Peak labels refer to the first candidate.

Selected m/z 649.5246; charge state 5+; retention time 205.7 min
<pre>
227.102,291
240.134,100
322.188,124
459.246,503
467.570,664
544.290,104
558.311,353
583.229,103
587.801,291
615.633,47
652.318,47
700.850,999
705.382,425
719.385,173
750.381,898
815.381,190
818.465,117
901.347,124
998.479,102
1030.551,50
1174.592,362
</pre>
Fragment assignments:
y2 +FR: 322.188
y3 +H: 459.246
y4 +V: 558.311
y5 +F: 705.382
y6 +L: 818.465
y8 +PD: 1030.551
y9(2+) +G: 544.290
y10 +S: 1174.592
y10(2+): 587.801
y11(2+) +E: 652.318
y12(2+) +P: 700.850
y12(3+): 467.570
b6: 719.385
b14(2+): 815.381
b3-H2O: 240.134
int PE: 227.102
First choice: GTVKWFNDEKGYGFITPESGPDLFVHFR (90%)
Mods: none | Calculated monoisotopic mass: 3242.5825 Da | Share of listed intensity explained: 79% | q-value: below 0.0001 | Observed mass: 3242.587 Da | Order not fixed by the main ion series: G1-F6, N7-F14, I15-T16, P21-D22, F27-R28

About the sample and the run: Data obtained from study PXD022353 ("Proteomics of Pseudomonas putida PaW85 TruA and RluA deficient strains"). Derived from Pseudomonas putida KT2440. Conditions of this sample: strain: PaW85 (KT2440 isogenic); material: whole cells; genotype: truA deletion; medium: M9 glucose + casamino acids; time: mid-log phase. The peptides result from digestion with trypsin. MS used: LTQ Orbitrap XL.